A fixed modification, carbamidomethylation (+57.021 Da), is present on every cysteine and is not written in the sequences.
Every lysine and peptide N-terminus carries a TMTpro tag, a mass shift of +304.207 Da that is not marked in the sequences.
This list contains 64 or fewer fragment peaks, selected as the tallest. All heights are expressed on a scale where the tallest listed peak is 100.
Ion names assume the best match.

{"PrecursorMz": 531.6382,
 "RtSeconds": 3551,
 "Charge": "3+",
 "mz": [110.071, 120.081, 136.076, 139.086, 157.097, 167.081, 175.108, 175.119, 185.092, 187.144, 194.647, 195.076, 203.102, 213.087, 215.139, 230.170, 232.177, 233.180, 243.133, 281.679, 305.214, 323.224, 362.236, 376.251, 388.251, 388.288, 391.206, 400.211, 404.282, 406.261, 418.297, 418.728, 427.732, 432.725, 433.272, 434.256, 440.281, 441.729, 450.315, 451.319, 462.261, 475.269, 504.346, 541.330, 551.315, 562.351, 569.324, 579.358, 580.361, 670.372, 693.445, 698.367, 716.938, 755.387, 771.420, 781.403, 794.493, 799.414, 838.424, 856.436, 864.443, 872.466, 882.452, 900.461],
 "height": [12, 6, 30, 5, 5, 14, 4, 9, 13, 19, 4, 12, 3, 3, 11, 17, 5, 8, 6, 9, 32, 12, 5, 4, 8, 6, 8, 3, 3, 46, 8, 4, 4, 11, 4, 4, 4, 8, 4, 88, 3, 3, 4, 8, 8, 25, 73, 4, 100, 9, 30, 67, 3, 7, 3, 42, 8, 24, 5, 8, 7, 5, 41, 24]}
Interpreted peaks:
ion	m/z
y1 +K	451.32
y2 +E	580.36
y3 +L	693.45
y4 +T	794.49
b1 +T	406.26
b2 +Y	569.32
b3 +E	698.37
b4 +T	799.41
b5 +T	900.46
y2-H2O	562.35
y2-H2O^2	281.68
b2-H2O	551.32
b4-H2O	781.40
b5-H2O	882.45
a2	541.33
a3	670.37
a4	771.42
a5	872.47
int. TT-CO	175.11
int. TT-H2O	185.09
int. TL-CO	187.14
int. TT	203.10
int. TL	215.14
int. LE	243.13
immonium Y	136.08
whole tag	305.21
Peptide: TYETTLEK - secure, 99%
Chemical formula: C59[13C]14H119N11[15N]4O23
Precursor error: -1.7 ppm
Bond coverage: 7 of 7
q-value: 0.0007
Source protein: Albumin (ALB, P02768)
Taxon: Homo sapiens
Observed mass: 1591.893 Da
Residues the ladder does not order: none

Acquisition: Biological source: Homo sapiens. Peptides were produced with trypsin as the protease. How were the spectra acquired? On Orbitrap Exploris 480, using HCD.